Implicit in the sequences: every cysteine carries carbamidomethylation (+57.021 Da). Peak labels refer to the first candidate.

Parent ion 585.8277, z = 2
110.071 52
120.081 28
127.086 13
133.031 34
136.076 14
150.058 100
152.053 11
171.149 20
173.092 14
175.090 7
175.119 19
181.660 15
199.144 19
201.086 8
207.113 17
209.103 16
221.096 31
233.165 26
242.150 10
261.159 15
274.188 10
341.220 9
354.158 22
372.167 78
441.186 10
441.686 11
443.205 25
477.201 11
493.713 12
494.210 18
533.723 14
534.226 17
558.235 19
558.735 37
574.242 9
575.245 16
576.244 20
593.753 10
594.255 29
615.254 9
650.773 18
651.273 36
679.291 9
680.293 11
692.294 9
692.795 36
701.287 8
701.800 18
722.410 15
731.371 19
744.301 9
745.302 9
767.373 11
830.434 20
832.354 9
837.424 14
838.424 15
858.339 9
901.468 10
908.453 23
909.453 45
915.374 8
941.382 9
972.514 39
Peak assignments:
a2 171.149
y1 175.119
b2 199.144
y2 274.188
b4 341.220
y6 731.371
y7 830.434
y8 901.468
y9 972.514
Peptide matches:
1. VVAAVQEAEVR: very likely
PTMs: none; Formula: C50H87N15O17; Share of listed intensity explained: 13%; Bonds covered: 6 of 10; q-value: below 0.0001; From protein: Protein Rv3402c (Rv3402c, P9WGJ7); Protein positions: 400-410; Organism: Mycobacterium tuberculosis; Neutral mass: 1169.641 Da

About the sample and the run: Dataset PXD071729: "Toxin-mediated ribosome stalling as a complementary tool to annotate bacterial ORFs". Sample from Mycobacterium tuberculosis H37Rv. Enzyme used for proteolysis: trypsin. What were the spectra measured on? Orbitrap Eclipse.